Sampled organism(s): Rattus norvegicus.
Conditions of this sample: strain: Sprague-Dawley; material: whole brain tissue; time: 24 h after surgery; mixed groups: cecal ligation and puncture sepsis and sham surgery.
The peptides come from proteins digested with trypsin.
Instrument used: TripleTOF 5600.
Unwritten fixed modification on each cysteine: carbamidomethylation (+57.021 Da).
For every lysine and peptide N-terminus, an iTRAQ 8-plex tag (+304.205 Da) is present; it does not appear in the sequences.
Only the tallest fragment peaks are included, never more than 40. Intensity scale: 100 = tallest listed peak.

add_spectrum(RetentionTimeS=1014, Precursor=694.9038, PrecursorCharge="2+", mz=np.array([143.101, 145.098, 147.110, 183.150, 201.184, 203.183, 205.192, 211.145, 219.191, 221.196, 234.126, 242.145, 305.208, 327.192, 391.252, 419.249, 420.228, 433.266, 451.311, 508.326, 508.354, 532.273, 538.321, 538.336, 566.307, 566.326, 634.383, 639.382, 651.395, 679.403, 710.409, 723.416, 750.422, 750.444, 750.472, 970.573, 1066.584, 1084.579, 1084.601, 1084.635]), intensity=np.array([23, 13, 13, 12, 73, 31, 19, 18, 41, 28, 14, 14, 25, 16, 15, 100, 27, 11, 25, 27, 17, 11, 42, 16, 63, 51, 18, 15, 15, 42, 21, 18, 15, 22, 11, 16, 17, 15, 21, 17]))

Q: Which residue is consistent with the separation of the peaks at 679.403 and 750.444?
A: The step is 71.041; alanine (A) has residue mass 71.037 and matches it.

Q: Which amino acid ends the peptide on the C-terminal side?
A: K, that is, lysine.

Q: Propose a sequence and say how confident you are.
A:
- NFIAMGK, 0.98

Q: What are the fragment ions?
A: 419.249 b1; 566.326 b2; 679.403 b3; 451.311 y1; 750.444 b4; 710.409 y4; 538.336 a2; 970.573 y6; 639.382 y3

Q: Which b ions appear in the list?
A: b1, b2, b3 and b4.

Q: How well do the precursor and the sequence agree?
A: theoretical_mz=694.9126; error=-12.7 ppm.

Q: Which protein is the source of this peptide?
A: BAR/IMD domain-containing adapter protein 2 (Baiap2, Q6GMN2), residues 30 to 36.